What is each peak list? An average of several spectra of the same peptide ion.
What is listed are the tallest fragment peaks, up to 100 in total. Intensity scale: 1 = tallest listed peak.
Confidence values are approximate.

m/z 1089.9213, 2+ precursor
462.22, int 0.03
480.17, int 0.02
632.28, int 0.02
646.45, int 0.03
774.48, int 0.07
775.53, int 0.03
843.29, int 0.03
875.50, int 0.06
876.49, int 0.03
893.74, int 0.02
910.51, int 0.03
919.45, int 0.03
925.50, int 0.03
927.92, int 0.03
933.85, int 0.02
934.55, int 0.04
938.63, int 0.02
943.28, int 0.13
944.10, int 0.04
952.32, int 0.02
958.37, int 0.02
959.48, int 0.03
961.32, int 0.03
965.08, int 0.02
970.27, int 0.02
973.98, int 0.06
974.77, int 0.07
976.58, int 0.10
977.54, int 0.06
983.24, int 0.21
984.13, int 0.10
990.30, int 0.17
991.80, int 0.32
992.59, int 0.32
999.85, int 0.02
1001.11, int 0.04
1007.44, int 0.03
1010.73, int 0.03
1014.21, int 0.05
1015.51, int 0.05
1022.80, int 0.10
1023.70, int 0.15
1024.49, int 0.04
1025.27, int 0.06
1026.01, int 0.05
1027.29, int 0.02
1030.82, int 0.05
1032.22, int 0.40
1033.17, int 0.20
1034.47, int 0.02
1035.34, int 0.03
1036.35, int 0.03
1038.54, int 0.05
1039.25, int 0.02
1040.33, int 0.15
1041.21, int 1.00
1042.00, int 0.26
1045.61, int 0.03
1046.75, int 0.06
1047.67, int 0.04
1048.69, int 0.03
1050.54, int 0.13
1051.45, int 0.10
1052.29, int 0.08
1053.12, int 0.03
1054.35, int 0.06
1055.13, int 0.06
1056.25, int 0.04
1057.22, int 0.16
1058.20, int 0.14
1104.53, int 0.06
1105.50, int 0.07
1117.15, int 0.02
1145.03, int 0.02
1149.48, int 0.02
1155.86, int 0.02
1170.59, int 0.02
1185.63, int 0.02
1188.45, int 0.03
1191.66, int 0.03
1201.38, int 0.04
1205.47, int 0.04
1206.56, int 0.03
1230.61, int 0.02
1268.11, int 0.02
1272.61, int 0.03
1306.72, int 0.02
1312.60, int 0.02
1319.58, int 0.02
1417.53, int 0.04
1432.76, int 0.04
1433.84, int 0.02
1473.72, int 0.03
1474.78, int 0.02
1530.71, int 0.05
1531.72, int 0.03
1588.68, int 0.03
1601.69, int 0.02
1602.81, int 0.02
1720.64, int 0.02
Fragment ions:
m/z 480.17: b5-H3PO4
m/z 646.45: y6
m/z 774.48: y8
m/z 775.53: y8 M+1
m/z 875.50: y9
m/z 959.48: y10-NH3
m/z 976.58: y10
m/z 1034.47: b11-H3PO4
m/z 1041.21: precursor-H3PO4++
m/z 1057.22: b10-H2O
m/z 1105.50: b12-H3PO4
m/z 1306.72: y14
m/z 1432.76: y16-H3PO4
m/z 1433.84: y16-H3PO4 M+1
m/z 1473.72: y15
m/z 1474.78: y15 M+1
m/z 1530.71: y16
m/z 1531.72: y16 M+1
m/z 1601.69: y17
m/z 1602.81: y17 M+1
Best candidate: GAS[Phospho]T[Phospho]TAGS[Phospho]TTGATTGANAVQSK
How sure: toss-up, 40%
Alternative assignments: GAS[Phospho]TT[Phospho]AGS[Phospho]TTGATTGANAVQSK (long shot, 35%); GAST[Phospho]T[Phospho]AGS[Phospho]TTGATTGANAVQSK (long shot, 15%)
Positional isomers that this scan does not fully resolve.

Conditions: The sample is from Plasmodium falciparum. Fragmentation was carried out by CID. Fragment masses are of low resolution, good to about 0.5 m/z.